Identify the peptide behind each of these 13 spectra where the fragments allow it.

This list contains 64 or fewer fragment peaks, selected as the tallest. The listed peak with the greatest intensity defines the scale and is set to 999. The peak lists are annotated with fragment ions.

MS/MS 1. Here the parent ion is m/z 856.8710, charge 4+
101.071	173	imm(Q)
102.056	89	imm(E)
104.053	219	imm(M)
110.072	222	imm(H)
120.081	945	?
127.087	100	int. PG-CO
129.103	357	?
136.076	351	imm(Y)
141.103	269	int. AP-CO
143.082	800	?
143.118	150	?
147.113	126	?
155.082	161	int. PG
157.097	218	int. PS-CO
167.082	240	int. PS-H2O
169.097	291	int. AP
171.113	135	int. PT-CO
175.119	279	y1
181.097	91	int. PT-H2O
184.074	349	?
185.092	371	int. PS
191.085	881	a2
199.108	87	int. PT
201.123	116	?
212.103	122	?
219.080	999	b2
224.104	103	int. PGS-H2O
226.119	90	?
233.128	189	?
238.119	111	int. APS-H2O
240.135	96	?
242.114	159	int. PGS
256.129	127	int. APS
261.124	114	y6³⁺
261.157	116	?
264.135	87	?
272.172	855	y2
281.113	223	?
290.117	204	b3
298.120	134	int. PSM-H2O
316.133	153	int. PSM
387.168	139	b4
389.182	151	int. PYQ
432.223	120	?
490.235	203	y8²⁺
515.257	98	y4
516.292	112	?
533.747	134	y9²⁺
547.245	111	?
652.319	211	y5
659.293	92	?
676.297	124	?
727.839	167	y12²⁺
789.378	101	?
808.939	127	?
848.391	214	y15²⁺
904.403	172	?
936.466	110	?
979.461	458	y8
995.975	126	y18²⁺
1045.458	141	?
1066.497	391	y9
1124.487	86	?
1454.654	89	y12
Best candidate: SMAPSMASASGMRS[Phospho]PPTPGSPYQSPTEHNEPR selected as M+2 (25%) or SMAPS[Phospho]MASASGMRSPPTPGSPYQSPTEHNEPR selected as M+2 (25%) or SMAPSMAS[Phospho]ASGMRSPPTPGSPYQSPTEHNEPR selected as M+2 (20%) or SMAPSMASAS[Phospho]GMRSPPTPGSPYQSPTEHNEPR selected as M+2 (10%)
The doubt is over which residue is modified.

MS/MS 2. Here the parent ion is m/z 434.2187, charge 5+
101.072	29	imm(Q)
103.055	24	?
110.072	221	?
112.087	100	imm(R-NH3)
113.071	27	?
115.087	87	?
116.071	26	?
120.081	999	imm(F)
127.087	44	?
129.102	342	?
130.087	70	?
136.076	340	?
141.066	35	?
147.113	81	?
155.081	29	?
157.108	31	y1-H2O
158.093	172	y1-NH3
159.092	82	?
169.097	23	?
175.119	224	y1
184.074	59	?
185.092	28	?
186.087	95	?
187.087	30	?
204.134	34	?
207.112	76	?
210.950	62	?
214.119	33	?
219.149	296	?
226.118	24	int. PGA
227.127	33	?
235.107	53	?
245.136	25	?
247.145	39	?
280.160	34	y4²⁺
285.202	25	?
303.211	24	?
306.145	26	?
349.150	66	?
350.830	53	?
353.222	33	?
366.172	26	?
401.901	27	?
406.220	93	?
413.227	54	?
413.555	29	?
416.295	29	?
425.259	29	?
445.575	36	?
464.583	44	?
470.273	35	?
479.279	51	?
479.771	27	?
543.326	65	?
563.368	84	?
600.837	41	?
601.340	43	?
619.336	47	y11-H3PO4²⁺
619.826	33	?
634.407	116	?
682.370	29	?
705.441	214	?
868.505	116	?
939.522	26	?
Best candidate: KFSQSVGPGAVRPES[Phospho]PMRR selected as M+1 (35%)

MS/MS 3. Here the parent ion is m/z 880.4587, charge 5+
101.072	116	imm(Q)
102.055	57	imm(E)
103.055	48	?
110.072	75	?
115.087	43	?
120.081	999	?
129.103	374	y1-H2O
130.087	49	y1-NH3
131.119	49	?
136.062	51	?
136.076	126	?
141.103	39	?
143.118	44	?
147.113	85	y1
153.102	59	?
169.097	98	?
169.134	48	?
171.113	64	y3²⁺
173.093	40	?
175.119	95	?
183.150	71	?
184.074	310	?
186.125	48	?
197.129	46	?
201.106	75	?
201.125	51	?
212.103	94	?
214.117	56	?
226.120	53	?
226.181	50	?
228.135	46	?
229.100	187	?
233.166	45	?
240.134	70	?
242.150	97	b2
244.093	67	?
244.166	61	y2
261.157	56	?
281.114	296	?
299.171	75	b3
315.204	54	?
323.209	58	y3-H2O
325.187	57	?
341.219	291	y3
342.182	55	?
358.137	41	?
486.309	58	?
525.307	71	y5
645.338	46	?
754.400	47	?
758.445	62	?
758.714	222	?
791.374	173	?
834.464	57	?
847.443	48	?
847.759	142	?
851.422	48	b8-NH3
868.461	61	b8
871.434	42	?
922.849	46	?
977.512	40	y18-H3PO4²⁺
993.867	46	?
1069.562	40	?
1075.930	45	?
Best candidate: LQGLVNENVQPMLPNLSELGAKPPQRPVT[Phospho]PPKAPT[Phospho]PSPPK selected as M+1 (40%) or LQGLVNENVQPMLPNLSELGAKPPQRPVTPPKAPT[Phospho]PS[Phospho]PPK selected as M+1 (5%) or LQGLVNENVQPMLPNLSELGAKPPQRPVT[Phospho]PPKAPTPS[Phospho]PPK selected as M+1 (5%)
The doubt is over which residue is modified.

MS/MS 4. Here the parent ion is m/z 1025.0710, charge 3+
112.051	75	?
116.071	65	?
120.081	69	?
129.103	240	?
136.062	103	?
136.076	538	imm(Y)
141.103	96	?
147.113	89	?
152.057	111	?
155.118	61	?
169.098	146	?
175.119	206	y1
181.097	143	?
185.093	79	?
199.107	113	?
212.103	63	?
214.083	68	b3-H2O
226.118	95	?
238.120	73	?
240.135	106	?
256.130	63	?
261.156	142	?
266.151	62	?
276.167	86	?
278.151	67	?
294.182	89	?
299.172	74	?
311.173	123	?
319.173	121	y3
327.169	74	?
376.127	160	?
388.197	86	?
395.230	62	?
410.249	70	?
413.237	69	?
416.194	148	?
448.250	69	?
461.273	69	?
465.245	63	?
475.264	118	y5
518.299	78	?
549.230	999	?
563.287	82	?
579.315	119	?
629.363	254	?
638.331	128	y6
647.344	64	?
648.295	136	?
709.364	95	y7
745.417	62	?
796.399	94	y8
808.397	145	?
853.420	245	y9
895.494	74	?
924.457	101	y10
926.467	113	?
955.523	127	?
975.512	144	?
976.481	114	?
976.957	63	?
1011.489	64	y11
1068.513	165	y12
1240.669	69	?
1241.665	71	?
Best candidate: GSSSLDTPAYSDDDEGY[Phospho]YGSAGSAYGVGSR selected as M+2 (20%) or GSSSLDTPAY[Phospho]SDDDEGYYGSAGSAYGVGSR selected as M+2 (15%) or GSSSLDTPAYSDDDEGYY[Phospho]GSAGSAYGVGSR selected as M+2 (15%) or GSSSLDT[Phospho]PAYSDDDEGYYGSAGSAYGVGSR selected as M+2 (15%)
The doubt is over which residue is modified.

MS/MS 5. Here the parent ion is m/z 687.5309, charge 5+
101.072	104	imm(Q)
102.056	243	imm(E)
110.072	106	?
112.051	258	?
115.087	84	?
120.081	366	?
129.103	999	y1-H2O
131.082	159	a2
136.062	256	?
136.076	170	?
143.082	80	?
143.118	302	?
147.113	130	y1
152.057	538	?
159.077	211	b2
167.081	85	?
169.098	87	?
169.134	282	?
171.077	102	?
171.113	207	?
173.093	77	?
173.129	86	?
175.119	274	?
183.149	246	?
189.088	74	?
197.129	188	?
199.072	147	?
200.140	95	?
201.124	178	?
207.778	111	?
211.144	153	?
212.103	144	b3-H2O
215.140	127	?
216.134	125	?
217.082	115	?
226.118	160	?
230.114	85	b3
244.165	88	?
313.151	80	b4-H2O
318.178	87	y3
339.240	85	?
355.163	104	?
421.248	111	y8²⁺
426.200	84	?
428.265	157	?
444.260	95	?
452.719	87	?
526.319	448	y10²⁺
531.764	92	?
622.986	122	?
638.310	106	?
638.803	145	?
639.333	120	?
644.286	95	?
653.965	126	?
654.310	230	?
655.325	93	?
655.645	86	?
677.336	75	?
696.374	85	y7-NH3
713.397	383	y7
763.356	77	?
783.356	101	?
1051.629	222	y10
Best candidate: ASATDSANESESAAAKPQEAST[Phospho]PVPIKPQAVNGK selected as M+2 (20%) or ASATDSANESESAAAKPQEAS[Phospho]TPVPIKPQAVNGK selected as M+2 (10%) or ASATDS[Phospho]ANESESAAAKPQEASTPVPIKPQAVNGK selected as M+2 (10%) or ASATDSANES[Phospho]ESAAAKPQEASTPVPIKPQAVNGK selected as M+2 (5%)
The doubt is over which residue is modified.

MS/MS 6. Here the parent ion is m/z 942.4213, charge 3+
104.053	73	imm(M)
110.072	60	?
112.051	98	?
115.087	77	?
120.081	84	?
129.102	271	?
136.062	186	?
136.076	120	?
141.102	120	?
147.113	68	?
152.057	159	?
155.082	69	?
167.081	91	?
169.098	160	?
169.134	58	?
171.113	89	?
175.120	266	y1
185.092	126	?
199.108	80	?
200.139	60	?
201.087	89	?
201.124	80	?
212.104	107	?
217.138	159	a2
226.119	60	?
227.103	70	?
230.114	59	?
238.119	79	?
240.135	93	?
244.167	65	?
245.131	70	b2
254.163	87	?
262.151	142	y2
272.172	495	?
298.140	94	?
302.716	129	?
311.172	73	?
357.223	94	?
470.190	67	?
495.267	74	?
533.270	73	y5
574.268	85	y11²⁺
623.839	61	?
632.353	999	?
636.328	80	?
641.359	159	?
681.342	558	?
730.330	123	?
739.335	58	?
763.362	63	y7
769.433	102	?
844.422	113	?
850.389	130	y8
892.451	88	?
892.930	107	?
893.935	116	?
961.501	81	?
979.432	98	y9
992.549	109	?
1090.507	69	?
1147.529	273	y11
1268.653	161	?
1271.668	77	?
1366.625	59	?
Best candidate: MLTTSSGLM[Oxidation]TPTGTTT[Phospho]PAESTEAAESR selected as M+1 (25%) or MLTTSSGLM[Oxidation]T[Phospho]PTGTTTPAESTEAAESR selected as M+1 (20%) or MLTTS[Phospho]SGLM[Oxidation]TPTGTTTPAESTEAAESR selected as M+1 (10%) or MLT[Phospho]TSSGLM[Oxidation]TPTGTTTPAESTEAAESR selected as M+1 (10%)
The doubt is over which residue is modified.

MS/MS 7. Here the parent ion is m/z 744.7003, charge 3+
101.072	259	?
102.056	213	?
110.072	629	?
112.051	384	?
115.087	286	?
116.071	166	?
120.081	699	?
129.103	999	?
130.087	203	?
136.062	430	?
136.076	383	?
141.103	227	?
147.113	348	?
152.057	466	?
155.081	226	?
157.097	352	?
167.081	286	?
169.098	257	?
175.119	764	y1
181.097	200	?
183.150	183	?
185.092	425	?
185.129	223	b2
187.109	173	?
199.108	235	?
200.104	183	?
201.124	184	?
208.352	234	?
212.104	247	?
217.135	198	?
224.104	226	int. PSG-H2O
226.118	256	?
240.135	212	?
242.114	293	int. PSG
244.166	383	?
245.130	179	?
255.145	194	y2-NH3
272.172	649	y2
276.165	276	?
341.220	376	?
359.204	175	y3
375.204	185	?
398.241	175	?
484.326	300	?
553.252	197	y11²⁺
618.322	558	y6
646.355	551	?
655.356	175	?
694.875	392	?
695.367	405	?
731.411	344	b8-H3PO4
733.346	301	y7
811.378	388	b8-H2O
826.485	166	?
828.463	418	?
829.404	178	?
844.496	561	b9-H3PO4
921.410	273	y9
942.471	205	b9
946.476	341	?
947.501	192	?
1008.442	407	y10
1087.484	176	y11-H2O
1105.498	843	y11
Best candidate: IAAT[Phospho]PPPTIIAPSGMDSTASPR selected as M+1 (95%)

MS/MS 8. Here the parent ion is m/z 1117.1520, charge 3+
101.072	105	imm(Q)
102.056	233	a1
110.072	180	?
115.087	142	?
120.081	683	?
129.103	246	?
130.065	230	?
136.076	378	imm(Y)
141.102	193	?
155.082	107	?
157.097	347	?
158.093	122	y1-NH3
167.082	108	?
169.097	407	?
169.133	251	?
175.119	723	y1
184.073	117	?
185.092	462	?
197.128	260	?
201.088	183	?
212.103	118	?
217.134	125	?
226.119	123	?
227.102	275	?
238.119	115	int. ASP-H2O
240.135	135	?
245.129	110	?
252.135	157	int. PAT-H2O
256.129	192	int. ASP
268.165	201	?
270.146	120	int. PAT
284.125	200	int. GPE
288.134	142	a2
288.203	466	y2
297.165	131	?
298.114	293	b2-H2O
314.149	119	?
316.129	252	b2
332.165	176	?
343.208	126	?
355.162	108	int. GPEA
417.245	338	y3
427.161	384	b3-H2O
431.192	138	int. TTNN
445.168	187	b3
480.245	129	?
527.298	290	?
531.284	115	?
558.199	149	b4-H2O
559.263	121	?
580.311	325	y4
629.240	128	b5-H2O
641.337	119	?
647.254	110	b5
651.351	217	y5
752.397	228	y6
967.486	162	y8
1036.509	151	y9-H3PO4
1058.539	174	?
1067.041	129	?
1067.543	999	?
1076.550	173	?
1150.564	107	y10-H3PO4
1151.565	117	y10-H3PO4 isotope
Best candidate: EWEMAVDGPEAELASPATTNNS[Phospho]SQTAYELR selected as M+2 (85%)

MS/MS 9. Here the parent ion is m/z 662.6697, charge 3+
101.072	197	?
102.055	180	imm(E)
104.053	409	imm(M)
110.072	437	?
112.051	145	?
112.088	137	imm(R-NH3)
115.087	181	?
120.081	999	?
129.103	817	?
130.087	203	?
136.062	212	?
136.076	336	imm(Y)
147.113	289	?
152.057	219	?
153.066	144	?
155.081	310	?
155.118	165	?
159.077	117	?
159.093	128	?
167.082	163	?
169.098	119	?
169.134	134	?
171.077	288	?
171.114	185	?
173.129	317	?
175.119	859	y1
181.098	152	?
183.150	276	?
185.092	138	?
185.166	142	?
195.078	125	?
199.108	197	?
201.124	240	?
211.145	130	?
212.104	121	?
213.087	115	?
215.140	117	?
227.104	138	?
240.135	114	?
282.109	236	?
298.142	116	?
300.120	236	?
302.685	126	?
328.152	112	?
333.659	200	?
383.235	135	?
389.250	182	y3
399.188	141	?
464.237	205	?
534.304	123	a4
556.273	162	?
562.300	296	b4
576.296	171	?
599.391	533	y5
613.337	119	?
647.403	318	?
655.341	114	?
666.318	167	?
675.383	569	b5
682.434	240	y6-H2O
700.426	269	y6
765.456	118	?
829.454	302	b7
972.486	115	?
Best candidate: YRELIPGMGS[Phospho]TTPITIR selected as M+1 (45%) or YRELIPGMGSTT[Phospho]PITIR selected as M+1 (30%) or YRELIPGMGST[Phospho]TPITIR selected as M+1 (15%)
The doubt is over which residue is modified.

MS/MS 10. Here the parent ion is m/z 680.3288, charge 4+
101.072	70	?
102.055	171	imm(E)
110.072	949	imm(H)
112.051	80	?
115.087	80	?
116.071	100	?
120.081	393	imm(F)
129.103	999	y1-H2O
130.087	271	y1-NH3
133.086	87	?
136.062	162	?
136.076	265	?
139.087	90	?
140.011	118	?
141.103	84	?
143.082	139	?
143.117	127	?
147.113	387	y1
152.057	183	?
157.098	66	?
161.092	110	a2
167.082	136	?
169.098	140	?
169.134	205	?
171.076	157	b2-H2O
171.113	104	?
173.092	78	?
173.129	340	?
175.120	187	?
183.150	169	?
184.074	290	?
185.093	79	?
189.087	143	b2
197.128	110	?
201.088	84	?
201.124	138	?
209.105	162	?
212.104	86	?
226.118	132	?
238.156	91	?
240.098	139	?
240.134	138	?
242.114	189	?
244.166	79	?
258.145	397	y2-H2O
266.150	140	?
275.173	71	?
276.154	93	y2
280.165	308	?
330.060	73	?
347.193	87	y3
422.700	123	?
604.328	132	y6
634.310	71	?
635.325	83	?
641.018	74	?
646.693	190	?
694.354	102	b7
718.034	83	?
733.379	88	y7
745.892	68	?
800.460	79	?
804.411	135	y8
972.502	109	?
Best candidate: TSSPLAHFESRPLVS[Phospho]SHAESGLAEK selected as M+1 (40%) or TSSPLAHFESRPLVSS[Phospho]HAESGLAEK selected as M+1 (20%) or TSS[Phospho]PLAHFESRPLVSSHAESGLAEK selected as M+1 (15%) or TSSPLAHFES[Phospho]RPLVSSHAESGLAEK selected as M+1 (10%)
The doubt is over which residue is modified.

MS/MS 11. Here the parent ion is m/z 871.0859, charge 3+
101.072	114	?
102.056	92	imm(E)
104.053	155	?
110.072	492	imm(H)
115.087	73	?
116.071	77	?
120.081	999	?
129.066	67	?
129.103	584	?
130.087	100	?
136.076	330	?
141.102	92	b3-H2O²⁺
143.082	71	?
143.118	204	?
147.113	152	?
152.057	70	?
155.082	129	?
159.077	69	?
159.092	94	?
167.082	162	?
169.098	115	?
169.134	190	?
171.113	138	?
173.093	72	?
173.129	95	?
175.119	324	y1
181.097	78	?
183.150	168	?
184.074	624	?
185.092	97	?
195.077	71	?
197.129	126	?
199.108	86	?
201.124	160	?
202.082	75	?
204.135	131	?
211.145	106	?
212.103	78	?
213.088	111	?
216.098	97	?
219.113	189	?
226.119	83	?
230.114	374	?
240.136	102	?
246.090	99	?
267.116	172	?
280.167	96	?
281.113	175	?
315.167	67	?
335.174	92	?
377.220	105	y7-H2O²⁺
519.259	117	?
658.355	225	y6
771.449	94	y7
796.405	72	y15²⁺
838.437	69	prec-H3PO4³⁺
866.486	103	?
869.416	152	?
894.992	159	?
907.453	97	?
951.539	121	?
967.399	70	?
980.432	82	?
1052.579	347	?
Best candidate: KLGEN[Deamidated]NPS[Phospho]VPSIVGDDHIGPESIR (30%) or KLGENN[Deamidated]PS[Phospho]VPSIVGDDHIGPESIR (15%) or KLGENNPS[Phospho]VPSIVGDDHIGPESIR selected as M+1 (10%)
The extra dalton could be deamidation or an isotope peak.

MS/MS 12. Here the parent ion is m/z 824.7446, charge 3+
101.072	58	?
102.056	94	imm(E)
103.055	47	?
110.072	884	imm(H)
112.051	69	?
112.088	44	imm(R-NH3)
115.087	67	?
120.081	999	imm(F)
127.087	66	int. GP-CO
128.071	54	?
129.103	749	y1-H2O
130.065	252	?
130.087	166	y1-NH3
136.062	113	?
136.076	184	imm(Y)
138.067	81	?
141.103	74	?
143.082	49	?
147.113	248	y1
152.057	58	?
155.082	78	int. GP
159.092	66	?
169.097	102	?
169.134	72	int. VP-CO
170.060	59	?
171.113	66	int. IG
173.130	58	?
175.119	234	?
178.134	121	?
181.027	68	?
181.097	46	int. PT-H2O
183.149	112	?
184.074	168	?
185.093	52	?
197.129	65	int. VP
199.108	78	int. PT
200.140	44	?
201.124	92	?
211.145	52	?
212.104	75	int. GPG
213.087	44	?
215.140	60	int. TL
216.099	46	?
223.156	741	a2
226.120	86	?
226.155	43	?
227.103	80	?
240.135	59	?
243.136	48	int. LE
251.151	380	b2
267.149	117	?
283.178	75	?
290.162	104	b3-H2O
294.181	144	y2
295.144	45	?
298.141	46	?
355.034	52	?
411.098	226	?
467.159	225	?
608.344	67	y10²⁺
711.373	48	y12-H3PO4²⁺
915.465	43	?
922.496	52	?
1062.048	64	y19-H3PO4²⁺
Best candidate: HIGPGVYDIHS[Phospho]PRVPTLEEFK selected as M+1 (70%)

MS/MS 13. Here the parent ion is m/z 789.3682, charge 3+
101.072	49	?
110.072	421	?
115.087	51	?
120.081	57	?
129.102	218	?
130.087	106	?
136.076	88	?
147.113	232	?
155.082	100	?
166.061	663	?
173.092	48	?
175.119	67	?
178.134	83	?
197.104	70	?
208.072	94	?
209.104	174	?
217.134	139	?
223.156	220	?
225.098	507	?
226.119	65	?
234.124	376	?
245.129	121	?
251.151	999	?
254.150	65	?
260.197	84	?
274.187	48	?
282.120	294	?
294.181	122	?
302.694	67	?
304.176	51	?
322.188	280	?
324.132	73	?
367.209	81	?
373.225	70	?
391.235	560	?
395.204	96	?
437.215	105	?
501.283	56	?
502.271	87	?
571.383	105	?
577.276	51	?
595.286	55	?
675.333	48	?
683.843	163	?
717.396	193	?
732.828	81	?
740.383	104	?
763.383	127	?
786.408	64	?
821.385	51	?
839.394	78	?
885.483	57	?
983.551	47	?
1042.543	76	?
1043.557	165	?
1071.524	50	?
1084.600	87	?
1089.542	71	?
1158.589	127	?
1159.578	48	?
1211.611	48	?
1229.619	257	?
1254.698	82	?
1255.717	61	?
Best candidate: not identified

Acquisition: Sample from Neurospora crassa. Cleavage enzyme: trypsin. Spectra from Q Exactive.